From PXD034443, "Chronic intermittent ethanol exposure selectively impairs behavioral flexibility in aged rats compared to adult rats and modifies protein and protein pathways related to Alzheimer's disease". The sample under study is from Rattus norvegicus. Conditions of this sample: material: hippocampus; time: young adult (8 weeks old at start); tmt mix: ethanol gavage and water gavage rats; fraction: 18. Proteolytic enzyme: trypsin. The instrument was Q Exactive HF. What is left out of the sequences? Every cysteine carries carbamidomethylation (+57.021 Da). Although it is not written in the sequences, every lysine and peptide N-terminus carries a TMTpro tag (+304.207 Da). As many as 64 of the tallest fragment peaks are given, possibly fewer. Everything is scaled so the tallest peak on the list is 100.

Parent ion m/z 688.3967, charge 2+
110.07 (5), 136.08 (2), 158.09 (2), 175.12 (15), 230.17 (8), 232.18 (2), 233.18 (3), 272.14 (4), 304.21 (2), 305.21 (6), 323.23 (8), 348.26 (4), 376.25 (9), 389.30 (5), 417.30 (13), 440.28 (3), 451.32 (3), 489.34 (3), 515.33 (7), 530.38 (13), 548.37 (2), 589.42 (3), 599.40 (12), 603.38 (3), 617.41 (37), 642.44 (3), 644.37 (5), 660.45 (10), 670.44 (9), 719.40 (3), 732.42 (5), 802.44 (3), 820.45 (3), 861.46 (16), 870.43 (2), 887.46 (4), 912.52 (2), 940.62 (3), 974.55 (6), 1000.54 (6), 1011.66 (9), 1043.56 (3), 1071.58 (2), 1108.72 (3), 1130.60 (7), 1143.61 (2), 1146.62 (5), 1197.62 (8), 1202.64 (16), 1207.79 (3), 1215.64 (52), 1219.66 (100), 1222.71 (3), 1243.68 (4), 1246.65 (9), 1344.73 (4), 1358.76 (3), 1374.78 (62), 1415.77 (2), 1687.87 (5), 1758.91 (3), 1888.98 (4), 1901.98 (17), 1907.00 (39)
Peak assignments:
m/z 175.12: y1 +R
m/z 515.33: y4 +IIN
m/z 644.37: y5 +E
m/z 887.46: y7 +NE
m/z 1000.54: y8 +L
m/z 376.25: b1 +A
m/z 489.34: b2 +L
m/z 603.38: b3 +N
m/z 732.42: b4 +E
m/z 861.46: b5 +E
m/z 974.55: b6 +I
m/z 158.09: y1-NH3
m/z 272.14: y2-NH3
m/z 870.43: y7-NH3
m/z 348.26: a1
m/z 305.21: tag ion
Ranking:
#1 ALNEEIINR | 90%
Mods: only the fixed ones; Molecular formula: C53[13C]7H103N15[15N]2O19; Mass error: -0.2 ppm; Share of listed intensity explained: 16%; Backbone bonds with an ion: 7 of 8; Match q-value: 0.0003; Source protein: Microtubule-actin cross-linking factor 1 (Macf1, D3ZHV2); Location: 3540-3548